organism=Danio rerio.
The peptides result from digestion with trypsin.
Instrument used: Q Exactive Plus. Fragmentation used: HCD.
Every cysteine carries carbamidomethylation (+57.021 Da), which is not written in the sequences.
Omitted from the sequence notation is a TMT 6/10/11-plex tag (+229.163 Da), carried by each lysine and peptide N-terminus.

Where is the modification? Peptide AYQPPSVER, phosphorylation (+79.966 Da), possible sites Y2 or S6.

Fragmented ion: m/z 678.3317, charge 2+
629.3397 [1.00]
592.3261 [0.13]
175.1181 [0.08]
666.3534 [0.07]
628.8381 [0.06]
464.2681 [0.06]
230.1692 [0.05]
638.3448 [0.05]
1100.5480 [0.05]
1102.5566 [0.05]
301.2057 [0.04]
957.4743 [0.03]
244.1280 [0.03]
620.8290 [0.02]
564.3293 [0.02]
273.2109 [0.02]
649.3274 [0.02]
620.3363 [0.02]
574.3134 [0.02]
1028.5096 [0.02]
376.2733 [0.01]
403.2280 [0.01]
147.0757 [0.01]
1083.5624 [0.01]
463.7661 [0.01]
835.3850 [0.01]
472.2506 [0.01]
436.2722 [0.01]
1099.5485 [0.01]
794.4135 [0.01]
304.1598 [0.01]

So it is S6: AYQPPS(+79.97)VER. b2 at 464.2681 and b3 at 592.3261: consistent with S6, not with Y2.

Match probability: 0.99
Identified fragments:
175.1181  y1
230.1692  tag ion
273.2109  a1
301.2057  b1
304.1598  y2
403.2280  y3
436.2722  a2
464.2681  b2
472.2506  y4-H3PO4
564.3293  a3
574.3134  b3-H2O
592.3261  b3
629.3397  parent-H3PO4 2+
666.3534  y6-H3PO4
794.4135  y7-H3PO4
957.4743  y8-H3PO4
1083.5624  b8-H3PO4